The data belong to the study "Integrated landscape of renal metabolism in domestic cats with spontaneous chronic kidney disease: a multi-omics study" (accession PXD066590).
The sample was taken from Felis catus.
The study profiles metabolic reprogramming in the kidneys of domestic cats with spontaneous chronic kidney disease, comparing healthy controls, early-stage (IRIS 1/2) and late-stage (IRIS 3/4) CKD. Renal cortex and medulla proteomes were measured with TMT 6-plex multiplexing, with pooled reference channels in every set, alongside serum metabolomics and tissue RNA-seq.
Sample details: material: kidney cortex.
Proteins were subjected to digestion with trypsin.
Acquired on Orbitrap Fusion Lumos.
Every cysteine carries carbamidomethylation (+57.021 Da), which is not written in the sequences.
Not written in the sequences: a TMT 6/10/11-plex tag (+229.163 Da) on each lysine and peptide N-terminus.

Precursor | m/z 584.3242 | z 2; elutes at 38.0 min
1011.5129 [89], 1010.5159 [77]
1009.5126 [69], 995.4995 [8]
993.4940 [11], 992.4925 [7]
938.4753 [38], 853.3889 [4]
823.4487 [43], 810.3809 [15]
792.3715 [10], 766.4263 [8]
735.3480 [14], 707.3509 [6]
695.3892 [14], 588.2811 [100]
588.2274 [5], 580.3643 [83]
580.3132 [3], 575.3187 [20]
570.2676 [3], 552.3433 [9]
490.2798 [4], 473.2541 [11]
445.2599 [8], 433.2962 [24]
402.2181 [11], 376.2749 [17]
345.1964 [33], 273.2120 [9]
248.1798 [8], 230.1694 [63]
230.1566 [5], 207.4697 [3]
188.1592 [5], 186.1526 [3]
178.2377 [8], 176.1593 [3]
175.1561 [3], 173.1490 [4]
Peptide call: DGADFGK
Match probability: 99%
Calculated mass: 1166.6337 Da
Precursor error: +0.1 ppm
Share of listed intensity explained: 55%
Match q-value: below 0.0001
Organism: Felis catus
Observed mass: 1166.634 Da
Residues whose order the peaks leave open: none
Identified fragments:
mz,ion
376.2749,y1+
433.2962,y2+
580.3643,y3+
695.3892,y4+
766.4263,y5+
823.4487,y6+
345.1964,b1+
402.2181,b2+
473.2541,b3+
588.2811,b4+
735.3480,b5+
792.3715,b6+
570.2676,b4-H2O+
445.2599,a3+
707.3509,a5+
575.3187,parent-H2O++
230.1694,whole tag